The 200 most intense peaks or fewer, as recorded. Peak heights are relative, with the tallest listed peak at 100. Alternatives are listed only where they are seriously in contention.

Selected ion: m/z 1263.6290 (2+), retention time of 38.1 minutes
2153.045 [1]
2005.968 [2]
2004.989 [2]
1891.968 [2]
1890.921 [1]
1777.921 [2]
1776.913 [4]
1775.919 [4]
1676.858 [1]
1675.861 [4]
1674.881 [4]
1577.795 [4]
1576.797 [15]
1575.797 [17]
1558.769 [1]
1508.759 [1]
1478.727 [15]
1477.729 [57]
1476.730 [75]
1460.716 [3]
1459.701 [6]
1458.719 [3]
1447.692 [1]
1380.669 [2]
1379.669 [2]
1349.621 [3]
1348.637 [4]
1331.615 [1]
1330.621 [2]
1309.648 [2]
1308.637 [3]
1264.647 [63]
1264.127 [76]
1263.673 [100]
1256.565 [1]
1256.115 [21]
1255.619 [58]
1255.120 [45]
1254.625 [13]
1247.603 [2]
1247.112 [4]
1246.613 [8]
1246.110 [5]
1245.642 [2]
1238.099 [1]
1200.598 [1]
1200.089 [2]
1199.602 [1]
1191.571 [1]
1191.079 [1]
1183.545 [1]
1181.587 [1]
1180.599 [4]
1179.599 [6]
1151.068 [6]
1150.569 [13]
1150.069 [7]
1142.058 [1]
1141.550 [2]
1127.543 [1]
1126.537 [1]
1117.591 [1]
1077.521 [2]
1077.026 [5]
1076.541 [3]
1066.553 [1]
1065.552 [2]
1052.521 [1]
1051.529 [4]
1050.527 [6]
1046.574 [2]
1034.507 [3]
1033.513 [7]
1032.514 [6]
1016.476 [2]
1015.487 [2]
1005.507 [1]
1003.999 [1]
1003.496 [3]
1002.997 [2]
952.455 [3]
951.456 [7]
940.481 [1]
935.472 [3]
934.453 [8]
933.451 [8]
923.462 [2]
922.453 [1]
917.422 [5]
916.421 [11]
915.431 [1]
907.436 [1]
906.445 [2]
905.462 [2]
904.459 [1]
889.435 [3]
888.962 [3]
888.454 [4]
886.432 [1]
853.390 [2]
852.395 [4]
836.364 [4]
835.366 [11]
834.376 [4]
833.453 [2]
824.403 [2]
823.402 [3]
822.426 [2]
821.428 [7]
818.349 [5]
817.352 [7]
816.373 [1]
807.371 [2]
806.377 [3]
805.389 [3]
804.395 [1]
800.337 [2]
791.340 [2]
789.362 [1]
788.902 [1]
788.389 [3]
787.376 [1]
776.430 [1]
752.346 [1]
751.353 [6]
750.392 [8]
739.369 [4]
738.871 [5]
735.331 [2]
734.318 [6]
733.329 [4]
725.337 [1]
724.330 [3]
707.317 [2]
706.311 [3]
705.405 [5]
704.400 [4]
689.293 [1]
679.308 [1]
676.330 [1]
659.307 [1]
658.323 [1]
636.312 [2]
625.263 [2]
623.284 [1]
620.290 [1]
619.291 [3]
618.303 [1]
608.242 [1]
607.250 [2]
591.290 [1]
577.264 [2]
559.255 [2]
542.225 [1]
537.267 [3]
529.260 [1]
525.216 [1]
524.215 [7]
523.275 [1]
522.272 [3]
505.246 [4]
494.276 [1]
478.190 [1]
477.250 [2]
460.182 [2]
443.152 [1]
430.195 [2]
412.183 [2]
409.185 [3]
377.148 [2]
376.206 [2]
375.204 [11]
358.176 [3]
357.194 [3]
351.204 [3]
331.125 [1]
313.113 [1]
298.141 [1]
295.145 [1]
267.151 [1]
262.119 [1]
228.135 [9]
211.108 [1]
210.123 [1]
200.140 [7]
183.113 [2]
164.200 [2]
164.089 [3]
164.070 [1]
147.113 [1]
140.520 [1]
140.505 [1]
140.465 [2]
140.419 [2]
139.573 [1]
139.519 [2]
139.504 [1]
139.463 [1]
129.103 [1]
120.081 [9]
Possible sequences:
* QVFFNDTVVPAENMLAGRGEGFK 99%
Molecular formula: C113H172N30O34S | Taxon: Cellulophaga lytica | Observed mass: 2525.243 Da
Assignments:
120.08  Imm-F
129.10  y1-H2O
147.11  y1
200.14  a2
210.12  b2-H2O
211.11  b2-NH3
228.14  b2
262.12  internal-FN
267.15  internal-FF-CO
295.15  internal-FF
298.14  internal-PAE
313.11  internal-NDT-H2O
331.13  internal-NDT
351.20  y3
357.19  b3-H2O
358.18  b3-NH3
375.20  b3
376.21  b3 M+1
377.15  internal-FND
409.19  internal-FFN
412.18  internal-PAEN
430.20  internal-NDTV
494.28  a4
505.25  b4-NH3
522.27  b4
523.28  b4 M+1
524.22  internal-FFND
525.22  internal-FFND M+1
537.27  y5
618.30  b5-H2O
619.29  b5-NH3
620.29  b5-NH3 M+1
636.31  b5
733.33  b6-H2O
734.32  b6-NH3
738.87  y14++
739.37  y14++ M+1
750.39  y7
751.35  b6
804.40  y8-NH3
821.43  y8
822.43  y8 M+1
834.38  b7-H2O
835.37  b7-NH3
836.36  b7-NH3 M+1
852.40  b7
888.45  y17++
888.96  y17++ M+1
923.46  a8
933.45  b8-H2O
934.45  b8-H2O M+1
951.46  b8
952.46  b8 M+1
1003.00  y19++
1003.50  y19++ M+1
1004.00  y19++ M+2
1015.49  b19-NH3++
1032.51  b9-H2O
1033.51  b9-NH3
1050.53  b9
1051.53  b9 M+1
1065.55  y10
1066.55  y10 M+1
1076.54  y20++
1141.55  y21-NH3++
1142.06  y21-NH3++ M+1
1150.07  y21++
1150.57  y21++ M+1
1151.07  y21++ M+2
1179.60  y11
1180.60  y11 M+1
1181.59  b22-H2O++
1191.08  y22-NH3++
1191.57  y22-NH3++ M+1
1199.60  y22++
1254.63  p-H2O++
1255.12  p-NH3++
1255.62  p-NH3++ M+1
1256.12  p-NH3++ M+2
1308.64  y12
1309.65  y12 M+1
1330.62  b12-NH3
1331.62  b12-NH3 M+1
1379.67  y13
1380.67  y13 M+1
1458.72  y14-H2O
1459.70  y14-NH3
1460.72  y14-NH3 M+1
1476.73  y14
1477.73  y14 M+1
1478.73  y14 M+2
1558.77  y15-NH3
1575.80  y15
1576.80  y15 M+1
1577.80  y15 M+2
1674.88  y16
1775.92  y17
1776.91  y17 M+1
1777.92  y17 M+2
1890.92  y18
2004.99  y19

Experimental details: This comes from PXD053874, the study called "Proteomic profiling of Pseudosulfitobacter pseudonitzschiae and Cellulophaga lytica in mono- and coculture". The study's record names Cellulophaga lytica and Pseudosulfitobacter pseudonitzschiae. The sample: material: cells from agar colonies; medium: RMAR agar (1.2% agar). The digest was prepared with trypsin. Fragmentation: HCD; instrument: Orbitrap Exploris 480.